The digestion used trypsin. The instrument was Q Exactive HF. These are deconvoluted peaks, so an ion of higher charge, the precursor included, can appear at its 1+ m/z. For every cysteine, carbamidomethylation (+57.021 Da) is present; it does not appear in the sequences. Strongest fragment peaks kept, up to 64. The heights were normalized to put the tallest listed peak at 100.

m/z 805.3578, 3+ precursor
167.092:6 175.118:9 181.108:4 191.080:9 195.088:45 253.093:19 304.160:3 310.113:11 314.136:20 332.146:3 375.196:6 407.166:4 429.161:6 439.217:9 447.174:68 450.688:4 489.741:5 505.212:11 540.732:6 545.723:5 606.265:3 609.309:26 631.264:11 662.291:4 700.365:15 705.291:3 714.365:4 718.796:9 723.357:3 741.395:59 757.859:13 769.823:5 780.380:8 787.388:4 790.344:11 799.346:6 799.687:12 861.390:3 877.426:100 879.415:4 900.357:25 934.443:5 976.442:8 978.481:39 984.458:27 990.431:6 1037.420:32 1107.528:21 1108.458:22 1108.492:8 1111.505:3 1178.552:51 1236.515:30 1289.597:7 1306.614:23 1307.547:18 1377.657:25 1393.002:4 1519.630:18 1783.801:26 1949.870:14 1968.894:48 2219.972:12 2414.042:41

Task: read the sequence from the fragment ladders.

Precursor (3+) at m/z 805.3578: neutral mass 2413.052 Da.

Reading the y ions from the C-terminus, with water plus a proton (19.018) as the start:
y1 175.118: +156.100 = R
y2 304.160: +129.042 = E
y3 375.196: +71.036 = A
y5 609.309: +234.113 = a gap that fits A + Y, or F + S, or H + P (order open)
y6 723.357: +114.048 = N
y7 780.380: +57.023 = G
y8 877.426: +97.046 = P
y9 978.481: +101.055 = T
y10 1107.528: +129.047 = E
y11 1178.552: +71.024 = A
y12 1306.614: +128.062 = Q
y13 1377.657: +71.043 = A
y ion 1783.801: +406.144 = a gap, not read here
y ion 2219.972: +436.171 = a gap, not read here
Gap between the last y ion and the whole peptide (MH+): 194.09 = a gap that fits G + H, or P + P (order open)

Stepping through the b ions from the N-terminus, beginning from a proton (1.007):
b2 195.088: +194.081 = a gap that fits G + H (order open)
b3 332.146: +137.058 = H
b4 447.174: +115.028 = D
b6 631.264: +184.090 = a gap that fits P + S (order open)
b ion 900.357: +269.093 = a gap, not read here
b ion 1037.420: +137.063 = H
b ion 1108.458: +71.038 = A
b ion 1236.515: +128.057 = Q
b ion 1307.547: +71.032 = A

So far the sequence reads [gap 194.081]HD[gap 184.090][gap 269.093]HAQAETPGN[gap 234.113]AER, with masses in place of the unread parts.

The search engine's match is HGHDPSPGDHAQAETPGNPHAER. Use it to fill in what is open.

Gap 194.081 -> HG (194.080)
Gap 184.090 -> PS (184.085)
Gap 269.093 -> PGD (269.101)
Gap 234.113 -> PH (234.112)
The peptide's calculated mass is 2413.054 Da.

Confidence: very strong
Peak labels: 167.092 is a2; 175.118 is y1; 195.088 is b2; 253.093 is HD internal; 304.160 is y2; 310.113 is GHD internal; 314.136 is b3-H2O; 332.146 is b3; 375.196 is y3; 407.166 is GHDP internal; 429.161 is b4-H2O; 439.217 is y8(2+); 447.174 is b4; 450.688 is b9(2+); 489.741 is y9(2+); 545.723 is b11-H2O(2+); 606.265 is PGDHAQ internal; 609.309 is y5; 631.264 is b6; 718.796 is b14(2+); 723.357 is y6; 757.859 is y14(2+); 780.380 is y7; 799.346 is p-H2O(3+); 799.687 is p-NH3(3+); 877.426 is y8; 900.357 is b9; 978.481 is y9; 984.458 is y19(2+); 1037.420 is b10; 1107.528 is y10; 1108.458 is b11; 1178.552 is y11; 1236.515 is b12; 1289.597 is y12-NH3; 1306.614 is y12; 1307.547 is b13; 1377.657 is y13; 1519.630 is b15-H2O; 1783.801 is y17; 1949.870 is y19-H2O; 2219.972 is y21